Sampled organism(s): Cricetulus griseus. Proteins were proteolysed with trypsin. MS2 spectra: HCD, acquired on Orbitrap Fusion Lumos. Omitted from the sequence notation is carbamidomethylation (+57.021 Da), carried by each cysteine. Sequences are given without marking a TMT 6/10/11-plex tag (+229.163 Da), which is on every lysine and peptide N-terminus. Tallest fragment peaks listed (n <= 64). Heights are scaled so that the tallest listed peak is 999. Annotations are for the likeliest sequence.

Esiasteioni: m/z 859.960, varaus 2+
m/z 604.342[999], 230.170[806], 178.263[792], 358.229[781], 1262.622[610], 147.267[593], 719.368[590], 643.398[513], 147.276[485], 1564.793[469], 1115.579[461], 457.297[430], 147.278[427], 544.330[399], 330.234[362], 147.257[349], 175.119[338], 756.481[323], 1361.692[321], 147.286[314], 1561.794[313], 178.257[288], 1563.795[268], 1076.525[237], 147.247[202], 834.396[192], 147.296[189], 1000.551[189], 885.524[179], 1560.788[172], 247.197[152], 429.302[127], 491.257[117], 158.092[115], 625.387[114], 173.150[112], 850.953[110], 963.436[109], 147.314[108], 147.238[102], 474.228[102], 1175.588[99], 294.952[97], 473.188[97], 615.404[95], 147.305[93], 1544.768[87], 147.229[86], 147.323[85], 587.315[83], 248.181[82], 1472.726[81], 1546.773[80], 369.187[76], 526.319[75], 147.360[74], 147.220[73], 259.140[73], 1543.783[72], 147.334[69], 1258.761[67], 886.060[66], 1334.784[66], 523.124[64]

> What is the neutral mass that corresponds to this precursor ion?
Using (m/z − 1.00728) × 2, the mass is 1717.905 Da.

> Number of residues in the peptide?
Number of residues: 13.

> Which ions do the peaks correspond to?
158.092 y1-NH3; 175.119 y1; 230.170 intact tag; 259.140 y2-NH3; 330.234 a1; 358.229 b1; 429.302 a2; 457.297 b2; 473.188 int LEDD; 474.228 y4-NH3; 491.257 y4; 526.319 b3-H2O; 544.330 b3; 587.315 y5-NH3; 604.342 y5; 615.404 a4; 625.387 b4-H2O; 643.398 b4; 719.368 y6; 756.481 b5; 834.396 y7; 850.953 prec-H2O²⁺; 885.524 b6; 963.436 y8; 1000.551 b7; 1076.525 y9; 1115.579 b8; 1175.588 y10; 1262.622 y11; 1361.692 y12

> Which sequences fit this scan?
{"QVSVLEDDLSQTR": 0.99}